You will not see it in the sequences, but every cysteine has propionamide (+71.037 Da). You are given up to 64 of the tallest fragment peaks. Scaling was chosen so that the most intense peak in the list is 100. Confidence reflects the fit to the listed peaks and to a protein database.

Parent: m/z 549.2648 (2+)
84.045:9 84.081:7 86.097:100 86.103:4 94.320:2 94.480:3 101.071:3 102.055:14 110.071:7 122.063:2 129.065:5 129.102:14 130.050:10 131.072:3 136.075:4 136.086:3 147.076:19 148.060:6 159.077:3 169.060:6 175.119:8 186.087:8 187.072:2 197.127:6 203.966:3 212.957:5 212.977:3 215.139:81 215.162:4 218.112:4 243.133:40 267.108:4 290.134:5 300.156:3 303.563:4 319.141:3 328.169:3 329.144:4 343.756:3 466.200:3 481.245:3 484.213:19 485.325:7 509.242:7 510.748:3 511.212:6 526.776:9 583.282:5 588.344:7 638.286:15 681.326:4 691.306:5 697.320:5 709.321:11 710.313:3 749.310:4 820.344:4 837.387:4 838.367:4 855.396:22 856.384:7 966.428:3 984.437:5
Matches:
#1 LEGTNVHEAQ (confidence 0.99)
Calculated monoisotopic mass: 1096.5149 Da | Intensity explained: 66% | Bond coverage: 8 of 9 | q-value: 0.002 | Termini: one end was not made by the enzyme | Order not shown by the fragments: H7-E8
Fragment matches:
y1	147.076
y2	218.112
y4	484.213
y5	583.282
y6	697.320
y8	855.396
y9	984.437
b2	243.133
b3	300.156
y1-H2O	129.065
y1-NH3	130.050
y3-H2O	329.144
y4-H2O	466.200
y8-H2O	837.387
y8-NH3	838.367
y9-H2O	966.428
a2	215.139
internal-GT	159.077
internal-EG-H2O	169.060
internal-EG	187.072
internal-HE	267.108
Imm-E-H2O	84.045
Imm-L/I	86.097
Imm-Q	101.071
Imm-E	102.055
Imm-H	110.071

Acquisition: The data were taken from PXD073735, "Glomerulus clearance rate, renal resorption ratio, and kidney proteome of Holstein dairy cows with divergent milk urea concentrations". The specimen is from Bos taurus. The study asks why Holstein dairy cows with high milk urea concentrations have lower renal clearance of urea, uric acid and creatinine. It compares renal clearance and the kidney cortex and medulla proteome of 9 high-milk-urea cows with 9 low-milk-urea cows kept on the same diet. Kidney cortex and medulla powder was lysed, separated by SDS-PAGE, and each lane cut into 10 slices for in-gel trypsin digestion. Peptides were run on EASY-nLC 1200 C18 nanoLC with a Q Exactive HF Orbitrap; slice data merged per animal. Recorded for this sample: strain: German Holstein; material: kidney cortex and medulla; medium: total mixed ration, 15% crude protein. The sample was digested using trypsin. Note that the instrument was Q Exactive HF.